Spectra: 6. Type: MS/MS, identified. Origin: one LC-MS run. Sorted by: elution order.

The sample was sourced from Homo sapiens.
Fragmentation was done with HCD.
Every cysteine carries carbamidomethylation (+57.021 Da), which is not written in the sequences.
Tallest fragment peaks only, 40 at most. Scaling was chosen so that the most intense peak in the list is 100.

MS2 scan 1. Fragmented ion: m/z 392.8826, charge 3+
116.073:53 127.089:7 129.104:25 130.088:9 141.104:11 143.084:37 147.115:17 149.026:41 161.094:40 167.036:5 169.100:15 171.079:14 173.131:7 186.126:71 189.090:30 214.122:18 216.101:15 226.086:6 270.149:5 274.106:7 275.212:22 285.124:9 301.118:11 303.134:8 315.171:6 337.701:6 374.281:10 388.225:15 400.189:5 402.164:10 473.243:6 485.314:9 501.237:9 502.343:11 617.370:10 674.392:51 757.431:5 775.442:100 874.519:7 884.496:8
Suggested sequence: STNVTGDQVKK
Probability correct: 0.99
Monoisotopic mass: 1175.6146 Da
Explained intensity: 70%
Protein match: Fructose-1,6-bisphosphatase 1 (FBP1, P09467)
Organism: Homo sapiens
Precursor neutral mass: 1175.626 Da
Fragment assignments: 147.115 y1+, 275.212 y2+, 374.281 y3+, 502.343 y4+, 617.370 y5+, 674.392 y6+, 337.701 y6++, 775.442 y7+, 388.225 y7++, 874.519 y8+, 189.090 b2+, 303.134 b3+, 129.104 y1-H2O+, 130.088 y1-NH3+, 485.314 y4-NH3+, 757.431 y7-H2O+, 171.079 b2-H2O+, 285.124 b3-H2O+, 161.094 a2+, 186.126 internal NV-CO, 214.122 internal NV, 216.101 internal TN, 274.106 internal TGD, 301.118 internal GDQ, 315.171 internal TNV, 400.189 internal GDQV

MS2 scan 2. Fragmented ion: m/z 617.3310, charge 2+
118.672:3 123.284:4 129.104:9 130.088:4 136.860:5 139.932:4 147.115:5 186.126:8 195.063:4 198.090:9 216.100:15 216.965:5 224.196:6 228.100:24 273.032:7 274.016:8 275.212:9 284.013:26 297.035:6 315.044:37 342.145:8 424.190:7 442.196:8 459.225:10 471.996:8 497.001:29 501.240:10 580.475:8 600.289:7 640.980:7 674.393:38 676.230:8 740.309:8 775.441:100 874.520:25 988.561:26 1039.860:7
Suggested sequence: GSTNVTGDQVKK
Probability correct: 0.90
Monoisotopic mass: 1232.6361 Da
Explained intensity: 57%
Protein match: Fructose-1,6-bisphosphatase 1 (FBP1, P09467)
Organism: Homo sapiens
Precursor neutral mass: 1232.647 Da
Fragment assignments: 147.115 y1+, 275.212 y2+, 674.393 y6+, 775.441 y7+, 874.520 y8+, 988.561 y9+, 459.225 b5+, 129.104 y1-H2O+, 130.088 y1-NH3+, 228.100 b3-H2O+, 342.145 b4-H2O+, 442.196 b5-NH3+, 198.090 internal TN-H2O, 216.100 internal TN

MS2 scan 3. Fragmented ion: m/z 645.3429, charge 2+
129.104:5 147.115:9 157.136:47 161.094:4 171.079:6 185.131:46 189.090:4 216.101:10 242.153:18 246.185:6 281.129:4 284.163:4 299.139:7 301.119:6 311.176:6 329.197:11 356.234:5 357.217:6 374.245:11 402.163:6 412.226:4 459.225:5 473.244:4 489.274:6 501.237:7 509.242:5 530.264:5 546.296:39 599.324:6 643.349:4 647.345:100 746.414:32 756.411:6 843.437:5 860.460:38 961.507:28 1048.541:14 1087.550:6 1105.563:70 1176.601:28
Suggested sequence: IAGSTNVTGDQVK
Probability correct: 0.99
Monoisotopic mass: 1288.6623 Da
Explained intensity: 89%
Protein match: Fructose-1,6-bisphosphatase 1 (FBP1, P09467)
Organism: Homo sapiens
Precursor neutral mass: 1288.671 Da
Fragment assignments: 147.115 y1+, 246.185 y2+, 374.245 y3+, 489.274 y4+, 546.296 y5+, 647.345 y6+, 746.414 y7+, 860.460 y8+, 961.507 y9+, 1048.541 y10+, 1105.563 y11+, 1176.601 y12+, 185.131 b2+, 242.153 b3+, 643.349 b7+, 129.104 y1-H2O+, 356.234 y3-H2O+, 357.217 y3-NH3+, 843.437 y8-NH3+, 1087.550 y11-H2O+, 311.176 b4-H2O+, 412.226 b5-H2O+, 157.136 a2+, 161.094 internal ST-CO, 171.079 internal ST-H2O, 189.090 internal ST, 216.101 internal TN, 301.119 internal GDQ

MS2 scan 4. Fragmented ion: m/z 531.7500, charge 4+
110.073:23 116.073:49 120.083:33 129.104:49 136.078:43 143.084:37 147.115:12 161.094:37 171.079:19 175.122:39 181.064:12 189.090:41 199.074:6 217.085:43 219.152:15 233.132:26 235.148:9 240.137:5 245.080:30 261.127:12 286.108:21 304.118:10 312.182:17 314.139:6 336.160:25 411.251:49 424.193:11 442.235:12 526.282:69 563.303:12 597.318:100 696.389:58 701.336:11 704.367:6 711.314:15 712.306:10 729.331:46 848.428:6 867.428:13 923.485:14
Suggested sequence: DGSAPYGARYVGSM[Oxidation]VADVHR
Probability correct: 0.90
Monoisotopic mass: 2122.9854 Da
Explained intensity: 39%
Protein match: Fructose-1,6-bisphosphatase isozyme 2 (FBP2, O00757)
Organism: Homo sapiens
Precursor neutral mass: 2122.971 Da
Fragment assignments: 175.122 y1+, 312.182 y2+, 411.251 y3+, 526.282 y4+, 597.318 y5+, 696.389 y6+, 923.485 y9-CH4SO+, 110.073 imm H, 136.078 imm Y

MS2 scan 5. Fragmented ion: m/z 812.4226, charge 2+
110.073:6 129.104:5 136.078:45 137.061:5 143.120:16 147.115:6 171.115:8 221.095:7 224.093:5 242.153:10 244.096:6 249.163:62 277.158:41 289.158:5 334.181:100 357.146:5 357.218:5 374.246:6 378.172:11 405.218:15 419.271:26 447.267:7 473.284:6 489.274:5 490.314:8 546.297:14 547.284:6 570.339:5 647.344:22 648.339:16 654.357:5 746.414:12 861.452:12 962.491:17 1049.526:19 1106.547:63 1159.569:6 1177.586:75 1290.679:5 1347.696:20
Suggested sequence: LYGIAGSTN[Deamidated]VTGDQVK
Probability correct: 0.99
Monoisotopic mass: 1622.8152 Da
Explained intensity: 87%
Protein match: Fructose-1,6-bisphosphatase 1 (FBP1, P09467)
Organism: Homo sapiens
Precursor neutral mass: 1622.831 Da
Fragment assignments: 147.115 y1+, 374.246 y3+, 489.274 y4+, 546.297 y5+, 647.344 y6+, 746.414 y7+, 962.491 y9+, 1049.526 y10+, 1106.547 y11+, 1177.586 y12+, 1290.679 y13+, 1347.696 y14+, 277.158 b2+, 334.181 b3+, 447.267 b4+, 129.104 y1-H2O+, 357.218 y3-NH3+, 1159.569 y12-H2O+, 249.163 a2+, 419.271 a4+, 143.120 internal GI-CO, 171.115 internal GI, 221.095 internal YG, 242.153 internal GIA, 244.096 internal DQ, 405.218 internal YGIA, 136.078 imm Y

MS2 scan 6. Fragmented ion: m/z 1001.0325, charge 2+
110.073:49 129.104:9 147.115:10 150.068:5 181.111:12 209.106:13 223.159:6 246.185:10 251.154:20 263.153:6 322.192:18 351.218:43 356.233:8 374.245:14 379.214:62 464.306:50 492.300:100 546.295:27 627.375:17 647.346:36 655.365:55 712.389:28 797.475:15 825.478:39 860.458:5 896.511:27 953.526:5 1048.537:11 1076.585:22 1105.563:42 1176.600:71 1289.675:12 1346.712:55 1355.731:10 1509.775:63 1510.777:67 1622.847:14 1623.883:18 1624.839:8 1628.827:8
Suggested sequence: GIAHLYGIAGSTNVTGDQVK
Probability correct: 0.99
Monoisotopic mass: 2000.0327 Da
Explained intensity: 91%
Protein match: Fructose-1,6-bisphosphatase 1 (FBP1, P09467)
Organism: Homo sapiens
Precursor neutral mass: 2000.050 Da
Fragment assignments: 147.115 y1+, 246.185 y2+, 374.245 y3+, 546.295 y5+, 647.346 y6+, 860.458 y8+, 1048.537 y10+, 1105.563 y11+, 1176.600 y12+, 1289.675 y13+, 1346.712 y14+, 1509.775 y15+, 1622.847 y16+, 379.214 b4+, 492.300 b5+, 655.365 b6+, 712.389 b7+, 825.478 b8+, 896.511 b9+, 953.526 b10+, 129.104 y1-H2O+, 356.233 y3-H2O+, 351.218 a4+, 464.306 a5+, 797.475 a8+, 181.111 internal AH-CO, 209.106 internal AH, 223.159 internal HL-CO, 251.154 internal HL, 322.192 internal IAH, 110.073 imm H, 1510.777 y15+ 13C